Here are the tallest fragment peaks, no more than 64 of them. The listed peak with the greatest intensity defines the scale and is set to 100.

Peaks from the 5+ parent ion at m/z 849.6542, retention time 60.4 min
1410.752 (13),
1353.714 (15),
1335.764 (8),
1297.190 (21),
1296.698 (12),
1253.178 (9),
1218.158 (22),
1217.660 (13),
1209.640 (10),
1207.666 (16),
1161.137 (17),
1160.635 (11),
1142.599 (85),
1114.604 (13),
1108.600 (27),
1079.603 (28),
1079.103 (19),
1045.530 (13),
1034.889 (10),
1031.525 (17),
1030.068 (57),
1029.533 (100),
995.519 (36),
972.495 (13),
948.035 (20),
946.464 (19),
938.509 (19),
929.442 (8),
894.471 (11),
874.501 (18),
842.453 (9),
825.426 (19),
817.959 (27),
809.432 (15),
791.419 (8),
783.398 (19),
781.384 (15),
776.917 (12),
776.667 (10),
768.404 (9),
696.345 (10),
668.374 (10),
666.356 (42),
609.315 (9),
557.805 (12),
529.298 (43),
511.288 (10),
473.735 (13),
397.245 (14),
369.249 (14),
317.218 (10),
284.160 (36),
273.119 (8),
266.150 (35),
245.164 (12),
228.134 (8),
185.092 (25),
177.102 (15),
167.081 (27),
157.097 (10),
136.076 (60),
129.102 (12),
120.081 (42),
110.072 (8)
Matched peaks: 110.07 (immonium H) | 120.08 (immonium F) | 129.10 (y1-18) | 136.08 (immonium Y) | 157.10 (PS-28 internal) | 167.08 (PS-18 internal) | 177.10 (a2) | 185.09 (PS internal) | 228.13 (IN internal) | 266.15 (PSV-18 internal) | 273.12 (NSA internal) | 284.16 (PSV internal) | 317.22 (y3) | 397.25 (IPSV internal) | 511.29 (y5-18) | 529.30 (y5) | 609.32 (b6) | 666.36 (y6) | 696.35 (b7) | 781.38 (y7) | 791.42 (b8-18) | 809.43 (b8) | 817.96 (y15^2) | 874.50 (y16^2) | 894.47 (y8) | 948.04 (y17^2) | 972.50 (b9) | 995.52 (y9) | 1034.89 (y28^3) | 1079.10 (y19^2) | 1079.60 (y19^2 13C) | 1108.60 (y10) | 1114.60 (a11) | 1142.60 (b11) | 1160.64 (y20^2) | 1161.14 (y20^2 13C) | 1207.67 (y11) | 1217.66 (y21^2) | 1218.16 (y21^2 13C) | 1253.18 (y22^2) | 1296.70 (y23^2) | 1297.19 (y23^2 13C) | 1335.76 (y12) | 1353.71 (y24^2)
Suggested sequence: GFPVAHSIYGIPSVINSANYVYFLGLEKVLTLDHPDAVK (99%)
Mods: none; Monoisotopic mass: 4243.2358 Da; Backbone bonds with an ion: 23 of 38; Protein: Geranylgeranyl pyrophosphate synthase (GGPS1, O95749); Protein positions: 75-113; Organism: Homo sapiens; Observed mass: 4243.235 Da

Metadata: The biological source of the sample is Homo sapiens. For digestion, trypsin was used. How were the ions fragmented? By HCD.